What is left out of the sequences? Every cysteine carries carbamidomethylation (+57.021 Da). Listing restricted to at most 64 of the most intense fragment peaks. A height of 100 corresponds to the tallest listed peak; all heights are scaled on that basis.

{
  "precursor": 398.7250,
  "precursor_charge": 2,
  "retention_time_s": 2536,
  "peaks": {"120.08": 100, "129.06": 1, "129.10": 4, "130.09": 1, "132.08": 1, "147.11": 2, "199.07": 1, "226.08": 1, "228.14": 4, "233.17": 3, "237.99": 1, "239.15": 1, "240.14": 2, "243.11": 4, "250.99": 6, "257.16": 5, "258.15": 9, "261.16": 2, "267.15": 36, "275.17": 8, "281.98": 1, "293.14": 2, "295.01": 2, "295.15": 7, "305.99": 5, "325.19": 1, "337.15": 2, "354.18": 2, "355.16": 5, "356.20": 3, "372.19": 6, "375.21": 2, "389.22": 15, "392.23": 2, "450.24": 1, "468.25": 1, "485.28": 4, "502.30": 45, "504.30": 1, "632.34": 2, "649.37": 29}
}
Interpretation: FFLNQK
Chance of being right: 0.99
Other contenders: -
Modifications: none
Molecular formula: C39H57N9O9
Precursor mass error: +9.4 ppm
Intensity explained: 88%
Backbone bonds with an ion: 5 of 5
Neutral mass: 795.435 Da
Order not shown by the fragments: none
Annotation: imm F = 120.08 | y1-H2O = 129.10 | y1-NH3 = 130.09 | y1 = 147.11 | LN internal = 228.14 | FL-CO internal = 233.17 | NQ internal = 243.11 | y2-H2O = 257.16 | y2-NH3 = 258.15 | FL internal = 261.16 | a2 = 267.15 | y2 = 275.17 | b2 = 295.15 | y5 2+ = 325.19 | LNQ internal = 356.20 | y3-NH3 = 372.19 | FLN internal = 375.21 | y3 = 389.22 | y4-NH3 = 485.28 | y4 = 502.30 | y5-NH3 = 632.34 | y5 = 649.37

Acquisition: Material from Homo sapiens was analysed. Digested with trypsin. Fragmentation = HCD.